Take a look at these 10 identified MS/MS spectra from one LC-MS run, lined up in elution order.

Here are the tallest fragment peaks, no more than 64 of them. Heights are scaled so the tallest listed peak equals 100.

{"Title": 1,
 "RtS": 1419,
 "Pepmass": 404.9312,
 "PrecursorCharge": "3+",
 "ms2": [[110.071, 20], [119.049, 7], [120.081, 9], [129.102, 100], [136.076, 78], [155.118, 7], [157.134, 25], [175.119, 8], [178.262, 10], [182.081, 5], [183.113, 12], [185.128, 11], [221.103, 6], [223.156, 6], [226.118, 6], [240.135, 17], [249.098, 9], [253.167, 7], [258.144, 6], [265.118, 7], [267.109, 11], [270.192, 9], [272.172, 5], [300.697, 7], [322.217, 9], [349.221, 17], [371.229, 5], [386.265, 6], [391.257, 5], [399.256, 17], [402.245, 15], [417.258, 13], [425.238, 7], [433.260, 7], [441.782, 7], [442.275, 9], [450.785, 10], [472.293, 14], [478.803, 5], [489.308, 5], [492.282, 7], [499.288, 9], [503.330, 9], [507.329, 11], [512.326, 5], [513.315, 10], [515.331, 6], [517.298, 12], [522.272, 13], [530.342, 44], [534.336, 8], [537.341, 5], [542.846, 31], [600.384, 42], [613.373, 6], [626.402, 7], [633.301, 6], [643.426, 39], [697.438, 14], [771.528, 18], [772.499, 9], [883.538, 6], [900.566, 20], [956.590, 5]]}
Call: KAIEKILRNK
Posterior probability: 99%
Alternatives: none
Theoretical neutral mass: 1211.7714 Da
Protein match: Endoribonuclease Dicer (DICER1, Q9UPY3)
Residues: 580-589
Order not shown by the fragments: R8-K10
Matched peaks: 129.102 (y1-H2O) | 183.113 (b2-NH3) | 322.217 (y5++) | 371.229 (int(IEK)) | 386.265 (y6++) | 399.256 (prec-NH3+++) | 417.258 (y3) | 425.238 (b4-NH3) | 441.782 (y7-H2O++) | 442.275 (y7-NH3++) | 450.785 (y7++) | 507.329 (y8++) | 513.315 (y4-NH3) | 530.342 (y4) | 534.336 (y9-NH3++) | 542.846 (y9++) | 626.402 (y5-NH3) | 643.426 (y5) | 771.528 (y6) | 883.538 (y7-NH3) | 900.566 (y7)

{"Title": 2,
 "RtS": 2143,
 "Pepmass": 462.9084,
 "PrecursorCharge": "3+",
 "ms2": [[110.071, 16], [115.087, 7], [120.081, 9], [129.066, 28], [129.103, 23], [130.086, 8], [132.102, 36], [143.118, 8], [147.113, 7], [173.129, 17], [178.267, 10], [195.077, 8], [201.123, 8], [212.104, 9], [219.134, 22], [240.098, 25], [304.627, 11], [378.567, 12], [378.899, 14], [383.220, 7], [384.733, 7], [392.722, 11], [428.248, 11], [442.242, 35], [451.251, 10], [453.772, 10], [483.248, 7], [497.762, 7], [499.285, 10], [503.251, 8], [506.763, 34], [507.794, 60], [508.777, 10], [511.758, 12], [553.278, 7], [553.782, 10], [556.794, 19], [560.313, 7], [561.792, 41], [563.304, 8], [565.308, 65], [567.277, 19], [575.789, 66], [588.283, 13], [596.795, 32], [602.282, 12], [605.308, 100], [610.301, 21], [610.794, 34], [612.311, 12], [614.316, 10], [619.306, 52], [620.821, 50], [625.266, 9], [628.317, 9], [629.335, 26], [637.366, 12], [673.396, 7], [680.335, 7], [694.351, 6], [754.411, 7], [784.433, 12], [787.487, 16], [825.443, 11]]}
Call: EQDNRALRGQSL
Posterior probability: 99%
Alternatives: none
Theoretical neutral mass: 1385.7011 Da
Protein match: Histone-lysine N-methyltransferase, H3 lysine-79 specific (DOT1L, Q8TEK3)
Residues: 586-597
Order not shown by the fragments: N4-A6, R8-Q10
Matched peaks: 132.102 (y1) | 201.123 (y2-H2O) | 219.134 (y2) | 240.098 (b2-H2O) | 483.248 (b8-H2O++) | 499.285 (y9-NH3++) | 507.794 (y9++) | 511.758 (b9-H2O++) | 556.794 (y10-NH3++) | 560.313 (y5) | 565.308 (y10++) | 575.789 (b10-H2O++) | 619.306 (b11-H2O++) | 620.821 (y11-NH3++) | 625.266 (b5-H2O) | 628.317 (b11++) | 629.335 (y11++) | 673.396 (y6)

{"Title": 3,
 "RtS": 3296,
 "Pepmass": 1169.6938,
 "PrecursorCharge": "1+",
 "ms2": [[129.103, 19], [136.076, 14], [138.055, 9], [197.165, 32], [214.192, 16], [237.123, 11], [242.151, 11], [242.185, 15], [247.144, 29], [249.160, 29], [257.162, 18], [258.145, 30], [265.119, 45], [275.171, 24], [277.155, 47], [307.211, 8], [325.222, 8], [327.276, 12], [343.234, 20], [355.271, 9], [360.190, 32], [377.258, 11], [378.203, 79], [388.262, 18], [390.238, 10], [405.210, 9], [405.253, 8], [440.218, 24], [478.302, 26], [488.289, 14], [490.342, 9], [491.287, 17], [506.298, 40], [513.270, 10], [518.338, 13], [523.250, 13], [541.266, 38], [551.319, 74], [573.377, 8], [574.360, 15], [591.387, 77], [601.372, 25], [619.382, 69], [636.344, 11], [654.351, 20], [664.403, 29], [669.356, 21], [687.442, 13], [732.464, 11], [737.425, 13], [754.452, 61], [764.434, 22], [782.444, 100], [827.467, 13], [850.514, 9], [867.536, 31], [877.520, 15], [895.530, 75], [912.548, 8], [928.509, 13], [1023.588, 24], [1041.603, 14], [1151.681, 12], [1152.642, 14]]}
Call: ILTYKYLQK
Posterior probability: 95%
Alternatives: none
Theoretical neutral mass: 1168.6856 Da
Protein match: Mast/stem cell growth factor receptor Kit (KIT, P10721)
Residues: 542-550
Order not shown by the fragments: I1-Y4
Matched peaks: 129.103 (y1-H2O) | 136.076 (imm Y) | 257.162 (y2-H2O) | 275.171 (y2) | 360.190 (int(LTY-H2O)) | 378.203 (int(LTY)) | 491.287 (b4) | 506.298 (int(LTYK)) | 551.319 (y4) | 591.387 (a5) | 601.372 (b5-H2O) | 619.382 (b5) | 754.452 (a6) | 764.434 (b6-H2O) | 782.444 (b6) | 867.536 (a7) | 877.520 (b7-H2O) | 895.530 (b7) | 1023.588 (b8) | 1151.681 (prec-H2O)

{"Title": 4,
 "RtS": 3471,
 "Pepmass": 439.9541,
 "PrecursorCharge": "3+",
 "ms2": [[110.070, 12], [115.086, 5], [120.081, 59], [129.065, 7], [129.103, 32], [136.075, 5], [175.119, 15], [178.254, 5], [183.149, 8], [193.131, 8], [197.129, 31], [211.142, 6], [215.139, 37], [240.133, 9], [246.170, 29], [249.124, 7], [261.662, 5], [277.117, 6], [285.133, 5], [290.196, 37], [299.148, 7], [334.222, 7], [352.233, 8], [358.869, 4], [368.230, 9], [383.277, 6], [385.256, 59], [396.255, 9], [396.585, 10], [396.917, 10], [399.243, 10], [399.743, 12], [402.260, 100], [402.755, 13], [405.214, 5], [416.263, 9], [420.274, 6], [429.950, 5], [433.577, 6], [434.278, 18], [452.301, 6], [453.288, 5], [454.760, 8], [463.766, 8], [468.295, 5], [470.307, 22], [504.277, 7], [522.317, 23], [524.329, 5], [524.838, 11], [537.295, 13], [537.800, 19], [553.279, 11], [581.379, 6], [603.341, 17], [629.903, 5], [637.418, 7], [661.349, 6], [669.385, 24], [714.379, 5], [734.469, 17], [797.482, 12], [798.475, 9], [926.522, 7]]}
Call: RLLSPPLRPRL
Posterior probability: 99%
Alternatives: none
Theoretical neutral mass: 1316.8405 Da
Protein match: Attractin (ATRN, O75882)
Residues: 51-61
Order not shown by the fragments: P5-R8, P9-L11
Matched peaks: 193.131 (y3++) | 368.230 (y3-NH3) | 383.277 (b3) | 385.256 (y3) | 416.263 (y7-NH3++) | 434.278 (prec-NH3+++) | 452.301 (b4-H2O) | 453.288 (b4-NH3) | 468.295 (y8++) | 470.307 (b4) | 524.329 (y4-NH3) | 524.838 (y9++) | 581.379 (y10++) | 637.418 (y5-NH3) | 734.469 (y6-NH3)
Likely co-fragmented peptide: EIFEKFHPIR/3 at m/z 439.24, with 175.119 (y1) | 522.317 (y4) | 669.385 (y5) | 797.482 (y6) | 926.522 (y7)

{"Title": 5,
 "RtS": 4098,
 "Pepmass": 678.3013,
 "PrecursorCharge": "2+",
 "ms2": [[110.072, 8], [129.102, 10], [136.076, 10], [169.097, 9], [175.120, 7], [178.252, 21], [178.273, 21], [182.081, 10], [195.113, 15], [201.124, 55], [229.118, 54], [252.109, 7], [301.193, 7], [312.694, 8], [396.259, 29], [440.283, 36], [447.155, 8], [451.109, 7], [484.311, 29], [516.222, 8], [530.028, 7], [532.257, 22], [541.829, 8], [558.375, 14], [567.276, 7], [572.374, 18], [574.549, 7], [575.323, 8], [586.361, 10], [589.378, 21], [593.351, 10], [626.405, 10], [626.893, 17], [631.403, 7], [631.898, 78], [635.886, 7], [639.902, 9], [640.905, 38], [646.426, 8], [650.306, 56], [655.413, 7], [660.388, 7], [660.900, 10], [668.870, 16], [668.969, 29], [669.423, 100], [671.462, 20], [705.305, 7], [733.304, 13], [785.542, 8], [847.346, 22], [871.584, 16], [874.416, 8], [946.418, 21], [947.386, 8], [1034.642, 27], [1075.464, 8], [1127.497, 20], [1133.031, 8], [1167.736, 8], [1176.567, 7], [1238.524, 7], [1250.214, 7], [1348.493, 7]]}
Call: VECDLTYHNVY
Posterior probability: 98%
Alternatives: none
Theoretical neutral mass: 1354.5864 Da
Protein match: Ubiquitin-protein ligase E3A (UBE3A, Q05086)
Residues: 267-277
Order not shown by the fragments: V1-E2, C3-D4, L5-Y7, H8-N9
Matched peaks: 110.072 (imm H) | 136.076 (imm Y) | 182.081 (y1) | 201.124 (a2) | 229.118 (b2) | 447.155 (b4) | 532.257 (y4) | 1075.464 (b9) | 1127.497 (y9) | 1238.524 (y10-H2O)

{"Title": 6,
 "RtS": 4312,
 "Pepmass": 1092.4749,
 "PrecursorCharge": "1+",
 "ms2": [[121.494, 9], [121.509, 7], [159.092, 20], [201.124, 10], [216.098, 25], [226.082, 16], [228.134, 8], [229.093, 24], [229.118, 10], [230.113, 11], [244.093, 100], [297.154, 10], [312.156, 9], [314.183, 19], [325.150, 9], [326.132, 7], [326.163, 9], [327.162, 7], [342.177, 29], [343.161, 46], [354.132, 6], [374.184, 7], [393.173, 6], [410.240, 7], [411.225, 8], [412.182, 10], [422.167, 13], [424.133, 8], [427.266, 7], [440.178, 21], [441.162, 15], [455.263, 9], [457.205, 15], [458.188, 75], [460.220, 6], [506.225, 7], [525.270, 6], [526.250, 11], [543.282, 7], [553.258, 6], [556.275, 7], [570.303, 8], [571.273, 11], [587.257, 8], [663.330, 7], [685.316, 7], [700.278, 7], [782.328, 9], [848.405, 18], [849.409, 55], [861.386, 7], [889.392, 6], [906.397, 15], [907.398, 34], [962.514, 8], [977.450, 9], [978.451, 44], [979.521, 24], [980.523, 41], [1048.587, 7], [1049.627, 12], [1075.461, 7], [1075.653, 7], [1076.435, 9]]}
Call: DEWRETAW
Posterior probability: 90%
Alternatives: none
Theoretical neutral mass: 1091.4672 Da
Protein match: Pumilio homolog 2 (PUM2, Q8TB72)
Residues: 43-50
Order not shown by the fragments: W3-R4, E5-W8
Matched peaks: 159.092 (imm W) | 506.225 (y4) | 587.257 (b4) | 848.405 (y6) | 977.450 (y7) | 1075.461 (prec-NH3)

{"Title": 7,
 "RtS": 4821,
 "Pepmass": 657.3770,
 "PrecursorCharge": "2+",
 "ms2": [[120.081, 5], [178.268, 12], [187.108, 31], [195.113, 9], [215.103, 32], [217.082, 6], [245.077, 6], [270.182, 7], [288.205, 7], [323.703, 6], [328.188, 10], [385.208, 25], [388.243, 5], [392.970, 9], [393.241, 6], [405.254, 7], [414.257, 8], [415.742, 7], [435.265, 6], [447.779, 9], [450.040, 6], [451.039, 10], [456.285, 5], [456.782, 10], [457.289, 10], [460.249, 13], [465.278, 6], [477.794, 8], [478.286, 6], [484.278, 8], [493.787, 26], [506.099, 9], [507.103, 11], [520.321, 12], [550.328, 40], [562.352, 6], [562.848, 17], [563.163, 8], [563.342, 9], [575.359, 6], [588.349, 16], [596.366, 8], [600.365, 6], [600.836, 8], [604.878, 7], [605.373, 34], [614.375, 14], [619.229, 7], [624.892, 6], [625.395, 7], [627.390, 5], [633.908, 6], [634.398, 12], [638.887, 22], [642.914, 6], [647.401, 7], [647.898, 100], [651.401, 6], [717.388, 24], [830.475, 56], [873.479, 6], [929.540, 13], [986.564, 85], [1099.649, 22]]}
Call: DVIGVLEKGDRL
Posterior probability: 99%
Alternatives: none
Theoretical neutral mass: 1312.7351 Da
Protein match: Protein-tyrosine kinase 2-beta (PTK2B, Q14289)
Residues: 633-644
Order not shown by the fragments: D1-V2, G9-D10, R11-L12
Matched peaks: 187.108 (a2) | 215.103 (b2) | 270.182 (int(VIG)) | 288.205 (y2) | 328.188 (b3) | 385.208 (b4) | 415.742 (y7++) | 456.285 (a5) | 460.249 (y4) | 465.278 (y8++) | 484.278 (b5) | 493.787 (y9++) | 550.328 (y10++) | 588.349 (y5) | 717.388 (y6) | 830.475 (y7) | 929.540 (y8) | 986.564 (y9) | 1099.649 (y10)

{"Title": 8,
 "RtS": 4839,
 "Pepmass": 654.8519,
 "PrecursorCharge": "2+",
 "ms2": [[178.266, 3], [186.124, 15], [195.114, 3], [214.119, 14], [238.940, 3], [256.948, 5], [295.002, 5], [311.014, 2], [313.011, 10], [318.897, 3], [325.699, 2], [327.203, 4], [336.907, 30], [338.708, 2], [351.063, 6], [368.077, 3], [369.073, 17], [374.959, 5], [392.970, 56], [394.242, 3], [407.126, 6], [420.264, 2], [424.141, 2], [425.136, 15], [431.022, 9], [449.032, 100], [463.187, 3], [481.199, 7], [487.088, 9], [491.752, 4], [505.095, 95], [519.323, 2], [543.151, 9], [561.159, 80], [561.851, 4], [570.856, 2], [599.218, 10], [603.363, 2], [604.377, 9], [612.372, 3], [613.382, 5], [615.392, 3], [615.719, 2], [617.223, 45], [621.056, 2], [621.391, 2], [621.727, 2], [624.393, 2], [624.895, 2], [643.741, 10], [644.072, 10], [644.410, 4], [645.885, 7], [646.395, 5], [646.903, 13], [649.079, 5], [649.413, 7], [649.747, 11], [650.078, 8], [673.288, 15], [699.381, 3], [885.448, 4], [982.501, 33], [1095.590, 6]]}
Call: NVLPGEFYITR
Posterior probability: 90%
Alternatives: none
Theoretical neutral mass: 1307.6874 Da
Protein match: Ferry endosomal RAB5 effector complex subunit 3 (FERRY3, Q9NQ89)
Residues: 409-419
Order not shown by the fragments: N1-V2, G5-E6, F7-R11
Matched peaks: 186.124 (a2) | 214.119 (b2) | 327.203 (b3) | 491.752 (y8++) | 699.381 (y5) | 885.448 (y7) | 982.501 (y8) | 1095.590 (y9)

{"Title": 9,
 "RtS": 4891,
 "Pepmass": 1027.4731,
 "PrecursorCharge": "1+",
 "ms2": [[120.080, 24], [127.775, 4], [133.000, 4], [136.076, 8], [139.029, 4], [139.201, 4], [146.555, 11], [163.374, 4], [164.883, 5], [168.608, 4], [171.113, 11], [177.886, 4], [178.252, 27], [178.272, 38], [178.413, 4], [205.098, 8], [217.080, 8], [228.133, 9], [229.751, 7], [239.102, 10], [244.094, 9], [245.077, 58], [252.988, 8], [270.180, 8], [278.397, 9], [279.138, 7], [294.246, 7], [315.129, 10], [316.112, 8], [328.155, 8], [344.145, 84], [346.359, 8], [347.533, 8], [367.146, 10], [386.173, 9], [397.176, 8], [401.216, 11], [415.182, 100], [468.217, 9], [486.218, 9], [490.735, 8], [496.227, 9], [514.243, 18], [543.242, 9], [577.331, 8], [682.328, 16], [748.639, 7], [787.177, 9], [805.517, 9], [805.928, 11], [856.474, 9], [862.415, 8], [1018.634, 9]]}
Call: DEVAVAGFGY
Posterior probability: 98%
Alternatives: none
Theoretical neutral mass: 1026.4658 Da
Protein match: CMP-N-acetylneuraminate-beta-1,4-galactoside alpha-2,3-sialyltransferase (ST3GAL3, Q11203)
Residues: 315-324
Order not shown by the fragments: D1-E2, V5-G7, G9-Y10
Matched peaks: 120.080 (imm F) | 136.076 (imm Y) | 171.113 (int(VA)) | 205.098 (int(GF)) | 217.080 (a2) | 228.133 (int(VAG)) | 239.102 (y2) | 245.077 (b2) | 270.180 (int(VAV)) | 344.145 (b3) | 386.173 (y3) | 415.182 (b4)

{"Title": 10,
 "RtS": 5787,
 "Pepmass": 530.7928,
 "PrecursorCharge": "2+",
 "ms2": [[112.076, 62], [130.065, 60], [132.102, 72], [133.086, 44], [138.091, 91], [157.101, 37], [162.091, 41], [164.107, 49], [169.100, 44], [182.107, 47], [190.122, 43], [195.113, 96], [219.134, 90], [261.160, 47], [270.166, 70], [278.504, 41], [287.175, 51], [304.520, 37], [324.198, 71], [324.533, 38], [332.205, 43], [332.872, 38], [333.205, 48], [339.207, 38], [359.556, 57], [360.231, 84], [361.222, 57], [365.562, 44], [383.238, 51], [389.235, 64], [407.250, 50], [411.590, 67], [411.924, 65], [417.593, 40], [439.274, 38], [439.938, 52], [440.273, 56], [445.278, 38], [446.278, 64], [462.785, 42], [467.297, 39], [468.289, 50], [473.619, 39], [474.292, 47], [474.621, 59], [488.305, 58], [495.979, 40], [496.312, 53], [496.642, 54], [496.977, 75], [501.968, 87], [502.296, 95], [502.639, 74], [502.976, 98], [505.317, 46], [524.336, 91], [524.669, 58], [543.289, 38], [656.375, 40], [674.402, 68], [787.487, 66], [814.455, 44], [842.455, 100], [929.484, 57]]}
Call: DGTIRLWSL
Posterior probability: 90%
Alternatives: none
Theoretical neutral mass: 1059.5713 Da
Protein match: WD repeat-containing protein 48 (WDR48, Q8TAF3)
Residues: 231-239
Order not shown by the fragments: D1-T3
Matched peaks: 132.102 (y1) | 219.134 (y2) | 543.289 (b5) | 656.375 (b6) | 674.402 (y5) | 787.487 (y6) | 814.455 (a7) | 842.455 (b7) | 929.484 (b8)

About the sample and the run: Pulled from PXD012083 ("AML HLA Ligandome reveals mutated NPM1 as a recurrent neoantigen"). This sample is of Homo sapiens origin. Digestion: none; peptides measured without protease treatment. Peptide fragmentation: HCD.